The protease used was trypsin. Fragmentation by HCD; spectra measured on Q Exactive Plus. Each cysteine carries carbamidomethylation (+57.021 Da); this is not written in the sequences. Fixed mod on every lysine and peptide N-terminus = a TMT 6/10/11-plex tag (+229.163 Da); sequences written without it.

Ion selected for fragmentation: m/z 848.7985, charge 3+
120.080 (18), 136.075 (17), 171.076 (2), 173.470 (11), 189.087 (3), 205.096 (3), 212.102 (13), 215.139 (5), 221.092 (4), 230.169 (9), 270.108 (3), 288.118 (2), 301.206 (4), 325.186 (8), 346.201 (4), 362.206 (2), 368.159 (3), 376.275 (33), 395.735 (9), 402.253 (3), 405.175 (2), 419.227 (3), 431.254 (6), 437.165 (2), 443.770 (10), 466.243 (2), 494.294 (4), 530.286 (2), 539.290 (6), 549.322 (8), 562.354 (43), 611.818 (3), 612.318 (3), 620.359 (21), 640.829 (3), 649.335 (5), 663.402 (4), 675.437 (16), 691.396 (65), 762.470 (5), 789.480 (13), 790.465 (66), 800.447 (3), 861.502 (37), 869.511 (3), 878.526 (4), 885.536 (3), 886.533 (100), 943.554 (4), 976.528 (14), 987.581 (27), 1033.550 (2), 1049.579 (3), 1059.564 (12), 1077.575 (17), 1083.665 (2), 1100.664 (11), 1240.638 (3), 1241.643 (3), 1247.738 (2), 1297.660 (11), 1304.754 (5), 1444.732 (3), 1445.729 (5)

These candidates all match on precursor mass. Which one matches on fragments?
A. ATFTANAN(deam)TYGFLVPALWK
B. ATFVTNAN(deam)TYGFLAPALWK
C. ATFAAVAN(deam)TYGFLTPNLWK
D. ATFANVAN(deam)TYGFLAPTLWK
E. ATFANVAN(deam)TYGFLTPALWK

ATFAAVAN(deam)TYGFLTPNLWK (C). Matches among the b and y ions: 6 for A, 6 for B, 23 for C, 7 for D and 7 for E.

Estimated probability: 99%
Ions assigned: 886.533 = y5, 790.465 = b6, 691.396 = b5, 562.354 = y2, 861.502 = b7, 376.275 = y1, 987.581 = y6, 620.359 = b4, 120.080 = immonium F, 1077.575 = b9, 136.075 = immonium Y, 675.437 = y3, 976.528 = b8, 212.102 = internal-PN, 789.480 = y4, 1059.564 = b9-H2O, 1297.660 = b11, 1100.664 = y7, 443.770 = y5²⁺, 230.169 = tag ion, 549.322 = b3, 325.186 = internal-PNL, 1445.729 = b12 isotope, 215.139 = internal-LT, 762.470 = a6, 1304.754 = y9, 663.402 = a5, 301.206 = b1, 221.092 = internal-YG, 494.294 = y6²⁺, 869.511 = y5-NH3, 270.108 = internal-AN(deam)T-H2O, 402.253 = b2, 1444.732 = b12, 1241.643 = b10 isotope, 419.227 = internal-GFLT, 368.159 = internal-YGF, 205.096 = internal-GF, 1240.638 = b10, 1049.579 = a9, 288.118 = internal-AN(deam)T, 1247.738 = y8, 437.165 = internal-N(deam)TYG, 362.206 = internal-FLT